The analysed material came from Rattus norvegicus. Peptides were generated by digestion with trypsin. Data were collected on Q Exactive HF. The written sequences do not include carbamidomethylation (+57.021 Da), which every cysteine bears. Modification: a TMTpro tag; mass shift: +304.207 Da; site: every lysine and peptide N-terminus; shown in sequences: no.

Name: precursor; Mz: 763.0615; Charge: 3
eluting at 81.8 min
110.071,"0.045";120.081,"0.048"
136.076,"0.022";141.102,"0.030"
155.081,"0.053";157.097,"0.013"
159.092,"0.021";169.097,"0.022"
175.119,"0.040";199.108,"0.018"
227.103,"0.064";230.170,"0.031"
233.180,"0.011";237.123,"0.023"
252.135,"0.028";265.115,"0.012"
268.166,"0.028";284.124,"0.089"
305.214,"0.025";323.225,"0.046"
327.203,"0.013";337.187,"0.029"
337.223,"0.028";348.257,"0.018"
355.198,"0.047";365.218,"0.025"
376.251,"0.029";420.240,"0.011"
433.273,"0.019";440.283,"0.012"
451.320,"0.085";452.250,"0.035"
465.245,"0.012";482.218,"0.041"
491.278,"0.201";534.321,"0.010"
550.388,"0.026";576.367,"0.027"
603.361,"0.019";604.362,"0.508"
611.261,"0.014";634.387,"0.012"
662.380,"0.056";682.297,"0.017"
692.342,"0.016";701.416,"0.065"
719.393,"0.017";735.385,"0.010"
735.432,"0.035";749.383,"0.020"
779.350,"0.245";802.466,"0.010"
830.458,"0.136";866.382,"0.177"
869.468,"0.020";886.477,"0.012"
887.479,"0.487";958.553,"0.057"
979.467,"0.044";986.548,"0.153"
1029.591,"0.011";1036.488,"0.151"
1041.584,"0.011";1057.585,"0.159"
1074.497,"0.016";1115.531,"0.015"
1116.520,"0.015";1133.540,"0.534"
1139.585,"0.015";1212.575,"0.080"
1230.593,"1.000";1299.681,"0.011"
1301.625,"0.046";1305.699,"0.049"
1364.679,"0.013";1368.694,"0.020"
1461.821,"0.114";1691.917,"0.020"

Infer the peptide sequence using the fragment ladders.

In neutral form, the 3+ precursor at m/z 763.0615 has a mass of 2286.163 Da.

y-ion series, C-terminus onward, starting at 19.018 (water plus a proton):
y1 175.119: +156.101 = R
y3 482.218: +307.099 = a gap consistent with C(+57.02) + F
y4 611.261: +129.043 = E
y5 682.297: +71.036 = A
y6 779.350: +97.053 = P
y7 866.382: +87.032 = S
y8 979.467: +113.085 = L/I
y9 1036.488: +57.021 = G
y10 1133.540: +97.052 = P
y11 1230.593: +97.053 = P
y12 1301.625: +71.032 = A
Spacing between the final y ion and MH+: 985.54 = an open gap

Stepping through the b ions from the N-terminus, beginning from a proton (1.007):
b1 376.251: +375.244 = A with the terminal +304.21
b2 491.278: +115.027 = D
b3 604.362: +113.084 = L/I
b4 701.416: +97.054 = P
b5 830.458: +129.042 = E
b6 887.479: +57.021 = G
b7 986.548: +99.069 = V
b8 1057.585: +71.037 = A

Putting the steps together: ADLPEGVAPPGLSPAE<gap 307.099>R. This is not a full sequence. Leu and Ile weigh the same, so both are written L.

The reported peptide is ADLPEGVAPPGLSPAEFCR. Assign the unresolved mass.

The gap of 307.099 is FC(+57.02), calculated 307.099.
Its calculated mass is 2286.164 Da, and the precursor gives 2286.163.

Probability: 99%
Fragment matches: 1230.593 is y11; 1133.540 is y10; 604.362 is b3; 887.479 is b6; 779.350 is y6; 491.278 is b2; 866.382 is y7; 1057.585 is b8; 986.548 is b7; 1036.488 is y9; 830.458 is b5; 284.124 is internal PEG; 1212.575 is y11-H2O; 701.416 is b4; 227.103 is internal PE; 958.553 is a7; 155.081 is internal PG; 120.081 is immonium F; 355.198 is internal PGLS; 1301.625 is y12; 979.467 is y8; 482.218 is y3; 175.119 is y1; 452.250 is internal PPGLS; 141.102 is internal AP-CO; 376.251 is b1; 252.135 is internal PPG; 268.166 is internal VAP; 576.367 is a3; 305.214 is intact tag; 365.218 is internal VAPP; 169.097 is internal AP; 869.468 is b6-H2O; 199.108 is internal PE-CO; 348.257 is a1; 682.297 is y5; 692.342 is y13-NH3^2; 1115.531 is y10-H2O; 1116.520 is y10-NH3; 611.261 is y4; 157.097 is internal GV; 1029.591 is a8; 802.466 is a5